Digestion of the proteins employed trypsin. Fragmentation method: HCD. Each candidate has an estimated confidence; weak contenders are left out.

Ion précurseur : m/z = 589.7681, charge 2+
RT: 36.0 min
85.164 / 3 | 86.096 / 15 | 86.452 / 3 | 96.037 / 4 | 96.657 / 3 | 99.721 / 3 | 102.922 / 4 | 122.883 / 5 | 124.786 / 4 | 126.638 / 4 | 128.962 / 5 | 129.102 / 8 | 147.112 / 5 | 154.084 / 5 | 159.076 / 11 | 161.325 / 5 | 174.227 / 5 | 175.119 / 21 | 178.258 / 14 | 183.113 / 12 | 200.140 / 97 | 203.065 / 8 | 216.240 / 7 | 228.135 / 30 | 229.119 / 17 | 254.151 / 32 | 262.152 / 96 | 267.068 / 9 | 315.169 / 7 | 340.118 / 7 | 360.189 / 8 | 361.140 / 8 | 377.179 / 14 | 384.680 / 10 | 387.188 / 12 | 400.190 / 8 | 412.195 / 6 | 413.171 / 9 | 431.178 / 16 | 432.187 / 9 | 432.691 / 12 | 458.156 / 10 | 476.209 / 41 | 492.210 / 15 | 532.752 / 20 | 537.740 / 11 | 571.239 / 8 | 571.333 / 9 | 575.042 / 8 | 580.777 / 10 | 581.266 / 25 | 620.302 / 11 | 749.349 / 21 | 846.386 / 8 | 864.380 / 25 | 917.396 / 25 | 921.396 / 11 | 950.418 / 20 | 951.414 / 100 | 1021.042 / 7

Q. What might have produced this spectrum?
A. NLSDEKN(deam)DSR - confident, 99%

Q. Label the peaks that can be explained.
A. 86.096 = L/I immonium, 175.119 = y1, 200.140 = a2, 228.135 = b2, 262.152 = y2, 315.169 = b3, 377.179 = y3, 413.171 = b4-NH3, 432.691 = y7 2+, 476.209 = y8 2+, 492.210 = y4, 532.752 = y9 2+, 580.777 = p-H2O 2+, 581.266 = p-NH3 2+, 620.302 = y5, 749.349 = y6, 864.380 = y7, 917.396 = b8, 951.414 = y8